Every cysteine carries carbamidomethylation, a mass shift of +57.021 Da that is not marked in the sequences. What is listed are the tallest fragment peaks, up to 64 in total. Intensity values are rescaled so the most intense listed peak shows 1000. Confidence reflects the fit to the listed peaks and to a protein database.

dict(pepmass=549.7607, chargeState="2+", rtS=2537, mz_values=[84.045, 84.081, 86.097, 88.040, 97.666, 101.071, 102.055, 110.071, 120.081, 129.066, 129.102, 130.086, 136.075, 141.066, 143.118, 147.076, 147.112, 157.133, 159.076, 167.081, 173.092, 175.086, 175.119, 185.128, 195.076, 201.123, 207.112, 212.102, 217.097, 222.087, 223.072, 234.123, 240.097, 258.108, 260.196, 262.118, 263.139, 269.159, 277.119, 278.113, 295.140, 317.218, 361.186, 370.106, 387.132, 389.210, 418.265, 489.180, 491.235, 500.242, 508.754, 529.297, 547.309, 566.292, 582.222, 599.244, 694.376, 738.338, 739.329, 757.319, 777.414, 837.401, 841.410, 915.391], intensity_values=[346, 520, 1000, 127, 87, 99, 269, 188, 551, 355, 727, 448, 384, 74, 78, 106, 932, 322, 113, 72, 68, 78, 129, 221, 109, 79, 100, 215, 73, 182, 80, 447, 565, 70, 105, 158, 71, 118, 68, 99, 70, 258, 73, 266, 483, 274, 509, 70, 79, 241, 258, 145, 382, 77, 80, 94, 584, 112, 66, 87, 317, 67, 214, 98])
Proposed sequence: EQM[Oxidation]FETGIK
Confidence: confident
Alternative assignments: -
PTMs: oxidation on M3 | Chemical formula: C47H75N11O17S | Matched intensity: 60% | Backbone bonds with an ion: 7 of 8 | Observed mass: 1097.507 Da
Fragment annotation:
* 84.045 = imm E-H2O
* 84.081 = imm K-NH3
* 86.097 = imm L/I
* 101.071 = imm Q
* 102.055 = a1
* 120.081 = imm F
* 129.102 = y1-H2O
* 130.086 = y1-NH3
* 141.066 = int. TG-H2O
* 147.112 = y1
* 159.076 = int. TG
* 201.123 = y4-NH3 2+
* 240.097 = b2-H2O
* 258.108 = b2
* 260.196 = y2
* 277.119 = int. FE
* 317.218 = y3
* 387.132 = b3-H2O
* 418.265 = y4
* 529.297 = y5-H2O
* 547.309 = y5
* 694.376 = y6
* 777.414 = y7-CH4SO
* 841.410 = y7

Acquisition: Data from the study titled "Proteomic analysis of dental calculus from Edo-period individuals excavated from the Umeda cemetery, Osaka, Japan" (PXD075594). Recorded for this sample: organism: Homo sapiens; material: dental calculus (archaeological). The enzyme used for digestion was trypsin. Note that the data were acquired on Q Exactive Plus with HCD fragmentation.